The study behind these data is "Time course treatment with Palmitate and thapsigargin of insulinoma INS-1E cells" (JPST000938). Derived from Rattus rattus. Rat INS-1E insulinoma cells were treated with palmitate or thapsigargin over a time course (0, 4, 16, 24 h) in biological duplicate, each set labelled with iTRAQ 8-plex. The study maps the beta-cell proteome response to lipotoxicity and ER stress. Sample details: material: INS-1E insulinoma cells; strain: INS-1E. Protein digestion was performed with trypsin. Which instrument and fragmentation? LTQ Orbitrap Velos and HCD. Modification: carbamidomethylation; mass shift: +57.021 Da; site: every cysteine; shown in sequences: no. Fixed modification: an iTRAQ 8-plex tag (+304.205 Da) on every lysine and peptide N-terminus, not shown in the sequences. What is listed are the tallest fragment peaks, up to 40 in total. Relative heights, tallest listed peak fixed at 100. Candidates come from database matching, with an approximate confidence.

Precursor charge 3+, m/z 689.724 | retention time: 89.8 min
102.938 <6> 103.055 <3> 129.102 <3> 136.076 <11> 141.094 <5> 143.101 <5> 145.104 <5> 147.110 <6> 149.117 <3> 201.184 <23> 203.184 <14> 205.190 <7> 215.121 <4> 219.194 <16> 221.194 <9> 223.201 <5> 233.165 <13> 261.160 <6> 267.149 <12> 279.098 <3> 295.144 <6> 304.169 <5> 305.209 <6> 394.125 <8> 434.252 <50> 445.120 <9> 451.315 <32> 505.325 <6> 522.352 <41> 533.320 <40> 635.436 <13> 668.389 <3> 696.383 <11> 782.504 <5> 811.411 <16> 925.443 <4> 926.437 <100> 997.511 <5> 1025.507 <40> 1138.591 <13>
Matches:
1. EVYDDVLFFLAK - very high
Mods: only the fixed ones; Theoretical neutral mass: 2066.1550 Da; Intensity explained: 77%; Bond coverage: 11 of 11; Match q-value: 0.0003; From protein: Pre-mRNA processing factor 40 homolog B (Prpf40b, A0ABK0M0G0); Protein positions: 449-460; Precursor neutral mass: 2066.150 Da; Residues the ladder does not order: none
Assignments: 926.44 (b5) | 434.25 (b1) | 522.35 (y2) | 533.32 (b2) | 1025.51 (b6) | 451.32 (y1) | 811.41 (b4) | 233.17 (LF-28 internal) | 635.44 (y3) | 1138.59 (b7) | 267.15 (FF-28 internal) | 136.08 (Y immonium) | 696.38 (b3) | 394.13 (YDD internal) | 261.16 (LF internal) | 505.33 (a2) | 295.14 (FF internal) | 305.21 (cleaved tag) | 997.51 (a6) | 782.50 (y4) | 279.10 (YD internal) | 668.39 (a3)